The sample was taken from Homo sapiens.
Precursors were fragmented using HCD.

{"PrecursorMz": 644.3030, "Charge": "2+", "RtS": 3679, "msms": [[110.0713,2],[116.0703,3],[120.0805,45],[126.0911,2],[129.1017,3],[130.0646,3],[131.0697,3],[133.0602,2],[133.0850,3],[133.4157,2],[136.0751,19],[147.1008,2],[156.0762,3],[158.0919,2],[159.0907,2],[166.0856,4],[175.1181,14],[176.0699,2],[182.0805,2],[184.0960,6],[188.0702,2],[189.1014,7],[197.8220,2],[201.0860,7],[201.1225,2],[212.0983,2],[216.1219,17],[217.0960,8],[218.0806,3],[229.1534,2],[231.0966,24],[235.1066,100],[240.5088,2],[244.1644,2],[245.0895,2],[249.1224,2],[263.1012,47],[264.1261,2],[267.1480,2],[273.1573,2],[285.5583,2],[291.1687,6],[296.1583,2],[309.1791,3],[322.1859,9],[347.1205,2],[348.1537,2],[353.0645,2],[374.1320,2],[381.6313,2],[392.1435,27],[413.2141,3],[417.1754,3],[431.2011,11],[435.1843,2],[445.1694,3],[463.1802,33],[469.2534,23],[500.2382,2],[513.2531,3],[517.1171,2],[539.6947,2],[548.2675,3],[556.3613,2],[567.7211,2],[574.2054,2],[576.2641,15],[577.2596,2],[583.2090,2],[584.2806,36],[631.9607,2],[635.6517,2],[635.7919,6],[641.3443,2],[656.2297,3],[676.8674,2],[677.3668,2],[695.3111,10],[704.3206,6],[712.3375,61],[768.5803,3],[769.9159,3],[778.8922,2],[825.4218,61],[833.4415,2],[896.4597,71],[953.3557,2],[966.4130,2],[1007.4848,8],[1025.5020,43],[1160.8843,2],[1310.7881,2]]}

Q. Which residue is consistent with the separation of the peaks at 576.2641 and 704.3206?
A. With a residue mass of 128.0586, glutamine (Q) matches the gap of 128.0565.

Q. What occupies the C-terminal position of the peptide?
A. Arginine, symbol R.

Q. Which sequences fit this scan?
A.
* N(+0.98)FEALQDFFR, probability 99%

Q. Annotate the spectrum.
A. {"175.12": "y(1)", "322.19": "y(2)", "469.25": "y(3)", "584.28": "y(4)", "712.34": "y(5)", "825.42": "y(6)", "413.21": "y(6)^2", "896.46": "y(7)", "1025.50": "y(8)", "513.25": "y(8)^2", "263.10": "b(2)", "392.14": "b(3)", "463.18": "b(4)", "576.26": "b(5)", "704.32": "b(6)", "966.41": "b(8)", "158.09": "y(1)-NH3", "695.31": "y(5)-NH3", "1007.48": "y(8)-H2O", "245.09": "b(2)-H2O", "374.13": "b(3)-H2O", "445.17": "b(4)-H2O", "235.11": "a(2)", "435.18": "a(4)", "548.27": "a(5)", "635.79": "precursor-NH3^2", "201.09": "internal-EA", "348.15": "internal-FEA", "120.08": "imm(F)"}